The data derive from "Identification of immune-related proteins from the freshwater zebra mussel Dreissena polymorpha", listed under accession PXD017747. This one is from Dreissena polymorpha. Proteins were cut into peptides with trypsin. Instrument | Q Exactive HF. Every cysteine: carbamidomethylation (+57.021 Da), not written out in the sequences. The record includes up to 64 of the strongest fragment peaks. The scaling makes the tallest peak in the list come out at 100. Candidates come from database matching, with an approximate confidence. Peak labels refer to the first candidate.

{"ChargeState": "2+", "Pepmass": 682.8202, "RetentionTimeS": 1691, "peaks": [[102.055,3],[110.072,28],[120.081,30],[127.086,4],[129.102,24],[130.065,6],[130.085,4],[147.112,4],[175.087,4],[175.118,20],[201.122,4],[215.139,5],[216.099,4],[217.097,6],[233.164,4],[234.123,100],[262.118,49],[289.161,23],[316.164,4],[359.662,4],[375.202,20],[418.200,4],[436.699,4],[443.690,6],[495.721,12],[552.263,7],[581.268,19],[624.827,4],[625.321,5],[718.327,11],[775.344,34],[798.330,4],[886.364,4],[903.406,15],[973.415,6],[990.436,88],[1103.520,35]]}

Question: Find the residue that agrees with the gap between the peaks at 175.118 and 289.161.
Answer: Observed difference: 114.043. Matching residue: asparagine (N). Residue mass: 114.043.

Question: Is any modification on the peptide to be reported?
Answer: No, nothing to report.

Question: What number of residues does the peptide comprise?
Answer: Its length is 11 residues.

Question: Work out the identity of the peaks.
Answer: 175.12: y1+, 289.16: y2+, 418.20: y3+, 581.27: y4+, 718.33: y5+, 359.66: y5++, 775.34: y6+, 903.41: y7+, 990.44: y8+, 495.72: y8++, 1103.52: y9+, 552.26: y9++, 262.12: b2+, 375.20: b3+, 443.69: y7-NH3++, 973.42: y8-NH3+, 234.12: a2+, 201.12: IS internal, 216.10: SQ internal, 102.06: immonium E, 110.07: immonium H, 120.08: immonium F

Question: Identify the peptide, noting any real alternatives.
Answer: NFISQGHYENR
Confidence: firm

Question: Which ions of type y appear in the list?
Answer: y1, y2, y3, y4, y5, y6, y7, y8 and y9.